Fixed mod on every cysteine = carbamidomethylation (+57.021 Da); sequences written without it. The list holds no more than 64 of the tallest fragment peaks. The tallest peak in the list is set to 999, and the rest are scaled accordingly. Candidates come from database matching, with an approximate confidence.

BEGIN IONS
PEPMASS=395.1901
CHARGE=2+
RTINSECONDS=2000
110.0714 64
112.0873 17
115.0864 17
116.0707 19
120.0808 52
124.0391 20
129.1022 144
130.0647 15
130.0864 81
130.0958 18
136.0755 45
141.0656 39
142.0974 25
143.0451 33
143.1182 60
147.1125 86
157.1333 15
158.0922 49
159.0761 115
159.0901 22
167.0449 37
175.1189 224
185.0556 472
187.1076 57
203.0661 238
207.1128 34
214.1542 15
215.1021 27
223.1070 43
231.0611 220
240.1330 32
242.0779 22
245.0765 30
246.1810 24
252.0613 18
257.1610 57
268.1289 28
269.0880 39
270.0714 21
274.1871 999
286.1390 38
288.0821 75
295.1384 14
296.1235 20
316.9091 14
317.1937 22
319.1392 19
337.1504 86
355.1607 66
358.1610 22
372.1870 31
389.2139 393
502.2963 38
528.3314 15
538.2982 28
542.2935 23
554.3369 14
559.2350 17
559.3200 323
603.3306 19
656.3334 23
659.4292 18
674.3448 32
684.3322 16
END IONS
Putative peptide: DDGIDVR, 0.50; DDGLDVR, 0.50
Neutral mass: 788.366 Da
Peak assignments (first sequence): 112.0873 [R-NH3 immonium]; 158.0922 [y1-NH3]; 175.1189 [y1]; 187.1076 [int(DV-CO)]; 203.0661 [a2]; 215.1021 [int(DV)]; 231.0611 [b2]; 257.1610 [y2-NH3]; 270.0714 [b3-H2O]; 274.1871 [y2]; 286.1390 [int(DGI)]; 288.0821 [b3]; 372.1870 [y3-NH3]; 389.2139 [y3]; 502.2963 [y4]; 542.2935 [y5-NH3]; 559.3200 [y5]; 656.3334 [y6-H2O]; 674.3448 [y6]

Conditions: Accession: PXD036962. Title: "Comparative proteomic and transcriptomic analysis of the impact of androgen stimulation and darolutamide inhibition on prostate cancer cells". The origin of the sample is Homo sapiens. VCaP cells lysed in 5% SDS, trypsin digestion (S-trap), high-pH reverse phase fractionation into 6 fractions, 2 h nanoLC-MS/MS on Q Exactive Plus, label-free quantification with MaxQuant. Conditions of this sample: strain: VCaP; material: prostate cancer cell line. Digestion was done with trypsin. Instrument: Q Exactive Plus, HCD.